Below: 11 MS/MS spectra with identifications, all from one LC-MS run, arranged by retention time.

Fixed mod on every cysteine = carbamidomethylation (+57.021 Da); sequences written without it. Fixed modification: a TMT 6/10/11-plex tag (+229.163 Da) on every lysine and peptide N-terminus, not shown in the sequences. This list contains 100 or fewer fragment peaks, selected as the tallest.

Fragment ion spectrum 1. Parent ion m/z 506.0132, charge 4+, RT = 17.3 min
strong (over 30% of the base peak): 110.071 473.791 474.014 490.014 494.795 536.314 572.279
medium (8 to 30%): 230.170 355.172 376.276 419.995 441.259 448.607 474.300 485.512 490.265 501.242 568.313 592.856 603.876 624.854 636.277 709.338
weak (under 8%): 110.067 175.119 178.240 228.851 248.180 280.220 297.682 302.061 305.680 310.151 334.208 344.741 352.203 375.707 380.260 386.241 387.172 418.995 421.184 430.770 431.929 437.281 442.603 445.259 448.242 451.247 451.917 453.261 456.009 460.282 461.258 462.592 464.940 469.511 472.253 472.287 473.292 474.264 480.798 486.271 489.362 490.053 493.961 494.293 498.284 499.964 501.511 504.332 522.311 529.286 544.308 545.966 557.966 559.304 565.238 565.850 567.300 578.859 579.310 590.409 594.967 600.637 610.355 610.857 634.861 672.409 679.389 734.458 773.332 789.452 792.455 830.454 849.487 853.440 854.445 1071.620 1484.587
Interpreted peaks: 175.119 = y1; 565.238 = y4; 636.277 = y5; 773.332 = y6; 387.172 = y6^2; 344.741 = b2^2; 380.260 = b3^2; 437.281 = b4^2; 494.795 = b5^2; 568.313 = b6^2; 624.854 = b7^2; 462.592 = b8^3; 486.271 = b9^3; 529.286 = b10^3; 567.300 = b11^3; 501.242 = y4-64; 572.279 = y5-64; 709.338 = y6-64; 355.172 = y6-64^2; 1071.620 = b6-64; 559.304 = b6-18^2; 490.014 = parent-64^4; 501.511 = parent-18^4; 110.071 = H immonium; 230.170 = cleaved tag; 490.265 = parent-64^4 13C
Matches:
- KTANDM(+15.99)IHAENM(+15.99)R (confidence 99%)
Chemical formula: C77[13C]8H143N23[15N]2O27S2 | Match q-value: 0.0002 | Protein: FERM domain-containing protein (MSN, A0ABI7X2K5) | Protein positions: 614-626 | Residues the ladder does not order: K1-T2

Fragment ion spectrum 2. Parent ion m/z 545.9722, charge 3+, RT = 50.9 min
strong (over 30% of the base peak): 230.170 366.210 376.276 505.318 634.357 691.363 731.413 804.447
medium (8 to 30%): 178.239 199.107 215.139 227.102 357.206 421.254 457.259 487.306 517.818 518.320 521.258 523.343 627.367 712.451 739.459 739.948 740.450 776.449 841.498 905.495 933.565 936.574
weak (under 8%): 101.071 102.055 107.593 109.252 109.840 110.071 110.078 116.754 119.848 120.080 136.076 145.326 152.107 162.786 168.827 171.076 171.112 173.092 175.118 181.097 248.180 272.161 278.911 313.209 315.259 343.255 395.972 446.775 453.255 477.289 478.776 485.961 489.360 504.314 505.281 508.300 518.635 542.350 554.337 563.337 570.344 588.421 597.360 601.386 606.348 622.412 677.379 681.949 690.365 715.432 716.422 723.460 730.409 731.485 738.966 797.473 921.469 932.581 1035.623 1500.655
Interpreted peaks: 376.276 = y1; 505.318 = y2; 634.357 = y3; 731.413 = y4; 366.210 = y4^2; 521.258 = b3; 691.363 = b5; 804.447 = b6; 905.495 = b7; 487.306 = y2-18; 357.206 = y4-18^2; 457.259 = b3-64; 570.344 = b4-64; 627.367 = b5-64; 740.450 = b6-64; 841.498 = b7-64; 776.449 = a6; 171.112 = internal GL; 181.097 = internal TP-18; 199.107 = internal TP; 215.139 = internal LT; 227.102 = internal PE; 272.161 = internal GLT; 102.055 = E immonium; 230.170 = cleaved tag
Matches:
- M(+15.99)SGLGLTPEEK (confidence 99%)
Chemical formula: C65[13C]8H124N14[15N]2O23S | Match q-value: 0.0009 | Residues the ladder does not order: M1-G3, L4-G5

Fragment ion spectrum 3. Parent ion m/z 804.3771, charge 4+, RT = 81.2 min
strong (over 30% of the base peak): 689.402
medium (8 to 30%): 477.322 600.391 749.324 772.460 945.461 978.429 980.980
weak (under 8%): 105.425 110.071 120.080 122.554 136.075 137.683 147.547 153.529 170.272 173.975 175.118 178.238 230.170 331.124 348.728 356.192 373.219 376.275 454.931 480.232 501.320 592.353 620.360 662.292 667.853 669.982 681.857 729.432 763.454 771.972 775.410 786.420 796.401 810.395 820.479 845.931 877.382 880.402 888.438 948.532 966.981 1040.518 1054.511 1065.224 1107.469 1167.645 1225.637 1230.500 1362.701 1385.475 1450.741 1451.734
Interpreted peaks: 175.118 = y1; 373.219 = y3; 662.292 = y5; 749.324 = y6; 877.382 = y7; 978.429 = y8; 1107.469 = y9; 501.320 = b3; 600.391 = b4; 763.454 = b5; 820.479 = b6; 948.532 = b7; 1225.637 = b10; 1362.701 = b11; 681.857 = b11^2; 810.395 = b13^2; 888.438 = b15^2; 945.461 = b16^2; 980.980 = b17^2; 1054.511 = b18^2; 356.192 = y3-17; 110.071 = H immonium; 120.080 = F immonium; 136.075 = Y immonium; 230.170 = cleaved tag
Matches:
- SIAVYGQYGGHPCVGNAFETQSCEPTR (confidence 99%)
Chemical formula: C135[13C]4H209N38[15N]O45S2 | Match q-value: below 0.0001 | Protein: Complement component C7 (C7, A0ABI7YWA4) | Protein positions: 72-98 | Residues the ladder does not order: S1-A3, Y8-G10, P12-C13, V14-G15, C23-E24, P25-T26

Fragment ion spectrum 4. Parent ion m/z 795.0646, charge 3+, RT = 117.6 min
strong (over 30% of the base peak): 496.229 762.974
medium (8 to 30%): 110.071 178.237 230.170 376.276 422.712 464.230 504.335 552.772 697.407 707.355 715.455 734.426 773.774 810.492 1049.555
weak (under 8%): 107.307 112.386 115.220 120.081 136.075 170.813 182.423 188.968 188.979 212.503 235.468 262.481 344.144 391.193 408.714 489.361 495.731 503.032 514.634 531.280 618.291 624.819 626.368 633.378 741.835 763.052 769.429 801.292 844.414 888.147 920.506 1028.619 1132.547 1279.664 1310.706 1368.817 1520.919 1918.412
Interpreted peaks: 376.276 = y1; 504.335 = y2; 633.378 = y3; 734.426 = y4; 920.506 = y5; 1049.555 = y6; 1279.664 = y8; 707.355 = b4; 844.414 = b5; 422.712 = b5^2; 496.229 = b6^2; 552.772 = b7^2; 618.291 = b8^2; 110.071 = H immonium; 120.081 = F immonium; 230.170 = cleaved tag
Matches:
- NFTDHM(+15.99)LMVEWTEQK (confidence 99%)
Chemical formula: C100[13C]8H165N23[15N]2O31S2 | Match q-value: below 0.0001 | Protein: Branched-chain-amino-acid aminotransferase (BCAT2, A0ABI8AA92) | Protein positions: 79-93 | Residues the ladder does not order: N1-D4

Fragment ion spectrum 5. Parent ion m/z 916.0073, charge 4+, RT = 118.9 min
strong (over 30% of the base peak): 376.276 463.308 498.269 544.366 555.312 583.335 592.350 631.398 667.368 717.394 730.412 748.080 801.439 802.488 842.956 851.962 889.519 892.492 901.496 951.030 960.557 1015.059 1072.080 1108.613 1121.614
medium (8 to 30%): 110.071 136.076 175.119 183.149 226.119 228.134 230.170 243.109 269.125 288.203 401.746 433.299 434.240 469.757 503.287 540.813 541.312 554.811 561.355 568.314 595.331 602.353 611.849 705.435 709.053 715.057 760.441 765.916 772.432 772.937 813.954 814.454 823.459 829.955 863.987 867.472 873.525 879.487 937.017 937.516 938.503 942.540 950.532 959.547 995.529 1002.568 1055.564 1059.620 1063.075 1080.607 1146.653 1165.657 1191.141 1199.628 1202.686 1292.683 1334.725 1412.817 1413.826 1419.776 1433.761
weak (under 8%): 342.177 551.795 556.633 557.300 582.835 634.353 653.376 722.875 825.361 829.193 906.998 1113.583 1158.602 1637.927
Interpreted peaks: 376.276 = y1; 463.308 = y2; 592.350 = y3; 705.435 = y4; 802.488 = y5; 401.746 = y5^2; 889.519 = y6; 960.557 = y7; 1059.620 = y8; 1146.653 = y9; 1165.657 = b6; 583.335 = b6^2; 717.394 = b9^2; 765.916 = b10^2; 801.439 = b11^2; 851.962 = b12^2; 901.496 = b13^2; 951.030 = b14^2; 1015.059 = b15^2; 1072.080 = b16^2; 1121.614 = b17^2; 942.540 = y7-18; 1191.141 = y22-18^2; 842.956 = b12-18^2; 892.492 = b13-18^2; 1063.075 = b16-18^2; 1292.683 = b21-18^2; 228.134 = internal VQ; 243.109 = internal QN; 269.125 = internal PGN; 342.177 = internal VQN; 136.076 = Y immonium; 230.170 = cleaved tag
Matches:
- TGQEYKPGNPATVVQNVSSVSVASPLESK (confidence 99%)
Chemical formula: C152[13C]12H269N38[15N]3O52 | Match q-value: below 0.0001 | Protein: Glutamate--tRNA ligase (EPRS1, A0ABI7W2Q3) | Protein positions: 802-830 | Residues the ladder does not order: T1-K6, P7-N9, S18-V20

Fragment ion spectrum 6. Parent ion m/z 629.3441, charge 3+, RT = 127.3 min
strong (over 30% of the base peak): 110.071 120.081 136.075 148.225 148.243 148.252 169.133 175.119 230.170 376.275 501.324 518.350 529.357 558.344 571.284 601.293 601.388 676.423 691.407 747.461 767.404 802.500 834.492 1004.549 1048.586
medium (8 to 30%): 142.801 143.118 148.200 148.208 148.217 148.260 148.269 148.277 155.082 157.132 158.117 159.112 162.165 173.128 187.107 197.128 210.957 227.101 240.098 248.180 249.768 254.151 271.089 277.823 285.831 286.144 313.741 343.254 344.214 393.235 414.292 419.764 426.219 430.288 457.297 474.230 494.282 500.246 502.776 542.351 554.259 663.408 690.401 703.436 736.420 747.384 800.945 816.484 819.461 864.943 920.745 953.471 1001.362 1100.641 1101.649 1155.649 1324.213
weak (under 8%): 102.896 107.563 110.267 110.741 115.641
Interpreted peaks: 175.119 = y1; 474.230 = y4; 571.284 = y5; 286.144 = y5^2; 767.404 = y7; 953.471 = y9; 343.254 = b1; 430.288 = b2; 529.357 = b3; 676.423 = b4; 747.461 = b5; 834.492 = b6; 1048.586 = b8; 554.259 = y5-17; 816.484 = b6-18; 120.081 = F immonium; 230.170 = cleaved tag
Matches:
- LSVFASVDAPVPPSDR (confidence 99%)
Chemical formula: C82[13C]4H137N20[15N]O26 | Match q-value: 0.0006 | Protein: Pitrilysin metalloproteinase 1 (PITRM1, A0ABI7Z466) | Protein positions: 958-973 | Residues the ladder does not order: P10-V11, P13-D15

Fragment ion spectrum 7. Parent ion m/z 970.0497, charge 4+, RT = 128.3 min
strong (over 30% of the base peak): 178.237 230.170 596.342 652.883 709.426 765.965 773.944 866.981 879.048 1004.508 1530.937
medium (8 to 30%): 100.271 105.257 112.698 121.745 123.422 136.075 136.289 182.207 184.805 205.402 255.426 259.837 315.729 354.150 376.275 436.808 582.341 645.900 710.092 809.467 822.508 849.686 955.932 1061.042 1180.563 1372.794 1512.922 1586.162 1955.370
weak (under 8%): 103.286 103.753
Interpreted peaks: 376.275 = y1; 1530.937 = y10; 765.965 = y10^2; 822.508 = y11^2; 879.048 = y12^2; 596.342 = b7^2; 652.883 = b8^2; 709.426 = b9^2; 773.944 = b10^2; 809.467 = b11^2; 866.981 = b12^2; 1004.508 = b14^2; 1061.042 = b15^2; 1512.922 = y10-18; 136.075 = Y immonium; 230.170 = cleaved tag
Matches:
- AKPYEGSILEADCDILIPAASEKQLTK (confidence 90%)
Chemical formula: C162[13C]16H294N36[15N]4O52S | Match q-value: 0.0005 | Protein: Glutamate dehydrogenase 1, mitochondrial (GLUD1, A0ABI7WMV6) | Protein positions: 371-397 | Residues the ladder does not order: A1-S7, C13-D14, P18-T26

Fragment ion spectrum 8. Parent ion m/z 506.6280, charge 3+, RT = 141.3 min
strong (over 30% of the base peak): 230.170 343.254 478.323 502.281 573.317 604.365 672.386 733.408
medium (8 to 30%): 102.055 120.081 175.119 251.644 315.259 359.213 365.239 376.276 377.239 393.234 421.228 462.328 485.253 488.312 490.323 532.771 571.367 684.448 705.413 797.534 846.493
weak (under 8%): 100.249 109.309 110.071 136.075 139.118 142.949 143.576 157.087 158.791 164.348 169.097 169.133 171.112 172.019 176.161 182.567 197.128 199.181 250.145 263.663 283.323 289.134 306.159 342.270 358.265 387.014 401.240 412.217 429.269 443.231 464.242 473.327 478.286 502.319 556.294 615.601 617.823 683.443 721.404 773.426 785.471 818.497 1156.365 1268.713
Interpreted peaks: 175.119 = y1; 306.159 = y2; 502.281 = y4; 251.644 = y4^2; 573.317 = y5; 672.386 = y6; 785.471 = y7; 377.239 = b1; 490.323 = b2; 604.365 = b3; 733.408 = b4; 846.493 = b5; 289.134 = y2-17; 485.253 = y4-17; 556.294 = y5-17; 462.328 = a2; 705.413 = a4; 818.497 = a5; 169.097 = internal AP; 169.133 = internal PV-28; 171.112 = internal VA; 197.128 = internal PV; 102.055 = E immonium; 120.081 = F immonium; 230.170 = cleaved tag
Matches:
- FLNEIVAPVMR (confidence 99%)
Chemical formula: C67[13C]4H117N16[15N]O17S | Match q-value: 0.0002 | Protein: Prenylcysteine oxidase 1 (PCYOX1, A0ABI7X930) | Protein positions: 261-271 | Residues the ladder does not order: P8-V9

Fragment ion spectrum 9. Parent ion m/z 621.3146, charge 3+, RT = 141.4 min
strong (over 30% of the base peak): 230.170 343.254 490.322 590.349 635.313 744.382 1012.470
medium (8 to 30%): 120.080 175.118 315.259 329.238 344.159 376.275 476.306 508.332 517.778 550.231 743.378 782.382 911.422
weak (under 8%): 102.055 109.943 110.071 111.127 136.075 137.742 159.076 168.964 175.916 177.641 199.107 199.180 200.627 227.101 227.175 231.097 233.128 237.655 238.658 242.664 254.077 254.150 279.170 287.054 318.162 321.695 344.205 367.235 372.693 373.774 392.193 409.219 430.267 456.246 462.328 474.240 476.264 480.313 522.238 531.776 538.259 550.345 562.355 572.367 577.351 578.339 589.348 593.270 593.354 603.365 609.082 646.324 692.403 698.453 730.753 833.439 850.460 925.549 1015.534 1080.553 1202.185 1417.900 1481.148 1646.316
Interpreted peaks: 175.118 = y1; 409.219 = y3; 538.259 = y4; 635.313 = y5; 318.162 = y5^2; 782.382 = y6; 911.422 = y7; 1012.470 = y8; 329.238 = b1; 476.306 = b2; 590.349 = b3; 850.460 = b5; 1080.553 = b7; 392.193 = y3-17; 833.439 = b5-17; 562.355 = a3; 102.055 = E immonium; 120.080 = F immonium; 136.075 = Y immonium; 230.170 = cleaved tag
Matches:
- VFNPYTEFPEFSR (confidence 99%)
Chemical formula: C86[13C]4H125N18[15N]O24 | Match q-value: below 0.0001 | Residues the ladder does not order: P4-Y5, F11-S12

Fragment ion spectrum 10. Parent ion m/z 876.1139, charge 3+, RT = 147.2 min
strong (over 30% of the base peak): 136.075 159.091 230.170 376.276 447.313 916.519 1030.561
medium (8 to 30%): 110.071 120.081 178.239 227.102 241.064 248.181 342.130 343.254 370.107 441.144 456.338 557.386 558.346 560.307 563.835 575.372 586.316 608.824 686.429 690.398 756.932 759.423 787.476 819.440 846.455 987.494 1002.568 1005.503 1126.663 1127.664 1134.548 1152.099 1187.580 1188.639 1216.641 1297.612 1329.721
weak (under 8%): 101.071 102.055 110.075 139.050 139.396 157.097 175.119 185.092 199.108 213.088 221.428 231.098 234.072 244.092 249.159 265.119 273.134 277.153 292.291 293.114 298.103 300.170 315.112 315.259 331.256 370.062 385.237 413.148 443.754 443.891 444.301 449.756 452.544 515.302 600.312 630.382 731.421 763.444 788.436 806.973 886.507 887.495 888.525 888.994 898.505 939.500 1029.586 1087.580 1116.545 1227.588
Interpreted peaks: 376.276 = y1; 447.313 = y2; 575.372 = y3; 690.398 = y4; 819.440 = y5; 1005.503 = y7; 1134.548 = y8; 1297.612 = y9; 343.254 = b1; 456.338 = b2; 557.386 = b3; 686.429 = b4; 787.476 = b5; 916.519 = b6; 1030.561 = b7; 1216.641 = b8; 1329.721 = b9; 558.346 = y3-17; 987.494 = y7-18; 1116.545 = y8-18; 898.505 = b6-18; 315.259 = a1; 888.525 = a6; 1002.568 = a7; 1188.639 = a8; 213.088 = internal TE-18; 231.098 = internal TE; 244.092 = internal EN; 249.159 = internal LY-28; 265.119 = internal YE-28; 277.153 = internal LY; 293.114 = internal YE; 300.170 = internal WL; 101.071 = Q immonium; 102.055 = E immonium; 136.075 = Y immonium; 159.091 = W immonium; 230.170 = cleaved tag
Matches:
- LLTETENWLYEEGEDQAK (confidence 99%)
Chemical formula: C111[13C]8H182N24[15N]2O40 | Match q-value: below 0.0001 | Protein: Heat shock protein 105 kDa (HSPA4L, A0ABI7YCK3) | Protein positions: 690-707 | Residues the ladder does not order: E12-G13

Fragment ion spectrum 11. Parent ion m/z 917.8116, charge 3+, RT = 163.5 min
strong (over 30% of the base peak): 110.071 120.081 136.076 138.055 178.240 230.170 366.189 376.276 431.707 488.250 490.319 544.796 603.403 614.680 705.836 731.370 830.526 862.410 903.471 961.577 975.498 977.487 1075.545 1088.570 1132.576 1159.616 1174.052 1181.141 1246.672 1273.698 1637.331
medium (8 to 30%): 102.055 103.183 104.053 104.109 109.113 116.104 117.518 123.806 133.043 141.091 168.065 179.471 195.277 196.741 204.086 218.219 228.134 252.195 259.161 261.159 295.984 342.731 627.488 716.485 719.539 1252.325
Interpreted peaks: 903.471 = y8; 1132.576 = y11; 731.370 = b4; 862.410 = b5; 975.498 = b6; 1088.570 = b7; 1159.616 = b8; 102.055 = E immonium; 104.053 = M immonium; 133.043 = C(cam) immonium; 230.170 = cleaved tag
Matches:
- ICNNMLLAISM(+15.99)IGTAEAMNLGIR (confidence 90%)
Chemical formula: C113[13C]4H204N31[15N]O35S4 | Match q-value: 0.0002 | Protein: 3-hydroxyisobutyrate dehydrogenase (HIBADH, A0ABI7XB76) | Protein positions: 210-232 | Residues the ladder does not order: I1-N4, I9-I12, G13-A15, E16-R23

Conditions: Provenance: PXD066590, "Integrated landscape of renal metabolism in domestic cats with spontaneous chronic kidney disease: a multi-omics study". Origin (species): Felis catus. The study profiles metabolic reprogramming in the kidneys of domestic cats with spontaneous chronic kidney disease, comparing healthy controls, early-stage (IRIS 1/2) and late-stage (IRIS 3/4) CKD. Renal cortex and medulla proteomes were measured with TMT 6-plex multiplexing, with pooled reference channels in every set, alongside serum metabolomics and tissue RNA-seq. Recorded for this sample: material: kidney medulla. For digestion, trypsin was used. MS instrument: Orbitrap Fusion Lumos.